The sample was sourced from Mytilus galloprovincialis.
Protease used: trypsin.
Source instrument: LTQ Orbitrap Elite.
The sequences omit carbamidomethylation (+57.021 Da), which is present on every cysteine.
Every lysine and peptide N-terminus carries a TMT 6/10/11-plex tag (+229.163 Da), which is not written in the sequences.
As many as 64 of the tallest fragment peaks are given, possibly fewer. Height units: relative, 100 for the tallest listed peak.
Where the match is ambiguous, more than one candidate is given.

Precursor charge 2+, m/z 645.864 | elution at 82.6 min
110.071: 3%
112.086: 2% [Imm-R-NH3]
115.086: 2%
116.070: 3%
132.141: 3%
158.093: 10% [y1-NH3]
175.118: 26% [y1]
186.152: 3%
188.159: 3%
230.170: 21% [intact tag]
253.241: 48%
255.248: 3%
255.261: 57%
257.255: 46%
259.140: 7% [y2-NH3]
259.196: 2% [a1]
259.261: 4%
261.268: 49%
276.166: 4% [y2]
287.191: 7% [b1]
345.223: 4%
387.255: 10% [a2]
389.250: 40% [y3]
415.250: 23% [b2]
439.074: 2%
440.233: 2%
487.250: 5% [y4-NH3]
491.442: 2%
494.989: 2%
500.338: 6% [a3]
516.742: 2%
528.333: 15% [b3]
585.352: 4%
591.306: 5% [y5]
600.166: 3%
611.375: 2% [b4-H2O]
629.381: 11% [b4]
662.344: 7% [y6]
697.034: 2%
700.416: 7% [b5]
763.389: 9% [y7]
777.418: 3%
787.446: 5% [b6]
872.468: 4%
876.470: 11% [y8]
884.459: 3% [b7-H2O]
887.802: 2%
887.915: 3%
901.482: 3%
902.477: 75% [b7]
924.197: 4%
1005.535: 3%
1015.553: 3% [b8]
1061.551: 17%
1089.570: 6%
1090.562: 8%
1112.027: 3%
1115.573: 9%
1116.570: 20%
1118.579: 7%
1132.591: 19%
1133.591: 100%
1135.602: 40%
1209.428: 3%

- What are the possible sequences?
  GQLTASDLTR - 0.99

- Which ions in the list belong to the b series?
  b1, b2, b3, b4, b5, b6, b7 and b8.

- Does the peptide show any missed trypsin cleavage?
  None present.

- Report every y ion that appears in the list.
  y1, y2, y3, y5, y6, y7 and y8.

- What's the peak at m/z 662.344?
  The identity of the m/z 662.344 peak is y6: the last 6 residues (ASDLTR), charge 1+.